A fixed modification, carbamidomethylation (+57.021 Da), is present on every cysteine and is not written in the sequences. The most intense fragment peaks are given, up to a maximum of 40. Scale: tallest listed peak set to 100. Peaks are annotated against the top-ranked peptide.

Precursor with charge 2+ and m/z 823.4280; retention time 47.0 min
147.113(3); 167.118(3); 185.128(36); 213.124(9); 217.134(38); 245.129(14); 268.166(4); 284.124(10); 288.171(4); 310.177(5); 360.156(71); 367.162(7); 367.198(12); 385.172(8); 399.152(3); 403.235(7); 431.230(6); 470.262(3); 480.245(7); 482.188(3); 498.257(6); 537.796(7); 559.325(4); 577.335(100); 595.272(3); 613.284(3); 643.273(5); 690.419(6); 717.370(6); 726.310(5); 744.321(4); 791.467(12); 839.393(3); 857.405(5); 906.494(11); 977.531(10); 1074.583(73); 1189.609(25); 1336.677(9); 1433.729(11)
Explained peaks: 147.113: y1 +K; 367.198: y3 +GY; 577.335: y5 +PL; 690.419: y6 +I; 791.467: y7 +T; 906.494: y8 +D; 977.531: y9 +A; 1074.583: y10 +P; 537.796: y10^2; 1189.609: y11 +D; 1433.729: y13 +PF; 717.370: y13^2; 213.124: b2 +(+42.01)-AV; 310.177: b3 +P; 1336.677: b13; 185.128: a2; 217.134: int. PF-CO; 245.129: int. PF; 268.166: int. PLG; 284.124: int. DPA; 360.156: int. PFD; 385.172: int. PADT; 399.152: int. DPAD; 431.230: int. PLGY; 498.257: int. PADTI; 643.273: int. PFDPAD
First choice: (+42.01)-AVPFDPADTIPLGYK
Estimated confidence: 80%
Measured neutral mass: 1644.841 Da

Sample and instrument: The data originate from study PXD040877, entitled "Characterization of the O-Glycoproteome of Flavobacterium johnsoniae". Source species: Flavobacterium johnsoniae UW101. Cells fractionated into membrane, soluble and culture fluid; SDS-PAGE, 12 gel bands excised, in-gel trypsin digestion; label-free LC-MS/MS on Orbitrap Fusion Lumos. The sample: strain: UW101; extract: SDS-PAGE gel bands, trypsin digest. The protease here was trypsin. Acquisition was done on Orbitrap Fusion Lumos.